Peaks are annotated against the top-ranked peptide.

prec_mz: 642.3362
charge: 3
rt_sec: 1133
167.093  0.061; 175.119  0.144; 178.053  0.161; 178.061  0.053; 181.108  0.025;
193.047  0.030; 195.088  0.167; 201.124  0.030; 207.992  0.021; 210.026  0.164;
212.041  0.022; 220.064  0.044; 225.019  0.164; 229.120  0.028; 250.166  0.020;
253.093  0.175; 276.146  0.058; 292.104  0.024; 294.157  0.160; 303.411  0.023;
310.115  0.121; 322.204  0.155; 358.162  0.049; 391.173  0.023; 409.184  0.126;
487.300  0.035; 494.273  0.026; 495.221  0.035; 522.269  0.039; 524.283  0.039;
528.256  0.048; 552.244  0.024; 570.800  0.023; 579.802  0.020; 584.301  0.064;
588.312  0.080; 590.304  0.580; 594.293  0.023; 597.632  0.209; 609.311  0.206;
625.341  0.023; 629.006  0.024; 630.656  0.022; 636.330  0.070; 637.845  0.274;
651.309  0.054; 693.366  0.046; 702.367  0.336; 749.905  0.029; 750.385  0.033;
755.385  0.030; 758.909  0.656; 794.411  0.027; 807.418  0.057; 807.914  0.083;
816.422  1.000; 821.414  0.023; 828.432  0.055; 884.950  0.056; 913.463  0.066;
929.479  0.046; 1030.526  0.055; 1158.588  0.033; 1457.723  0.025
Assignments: internal-GH-CO 167.093; y1 175.119; internal-GH 195.088; internal-DL-CO 201.124; internal-DL 229.120; internal-HD 253.093; b3-H2O 276.146; b3 294.157; internal-GHD 310.115; y5 2+ 322.204; internal-DLE 358.162; b4-H2O 391.173; b4 409.184; y4 487.300; a5 494.273; internal-HDLE 495.221; b5 522.269; y9 2+ 524.283; y10-NH3 2+ 579.802; y10 2+ 588.312; y15 3+ 590.304; y16 3+ 609.311; precursor-H2O 3+ 636.330; y11 2+ 637.845; b6 651.309; y12-H2O 2+ 693.366; y12 2+ 702.367; y13-H2O 2+ 749.905; b7 750.385; y13 2+ 758.909; y14-H2O 2+ 807.418; y14-NH3 2+ 807.914; y14 2+ 816.422; y7-NH3 828.432; y15 2+ 884.950; y16 2+ 913.463; y8-NH3 929.479; y9-NH3 1030.526; y10-NH3 1158.588
Plausible peptides:
  VGHDLEVQTTSDRLAQR 99%
Modifications: none
Chemical formula: C79H133N27O29
Monoisotopic mass: 1923.9763 Da
Explained intensity: 80%
Protein match: Nmd3 N-terminal domain-containing protein (NITINOP_2749, A0A0S4KWF8)
Species: Candidatus Nitrospira
Measured neutral mass: 1923.987 Da

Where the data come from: The biological source of the sample is Candidatus Nitrospira inopinata. The protease used was trypsin. Instrument = Q Exactive HF; fragmentation = HCD.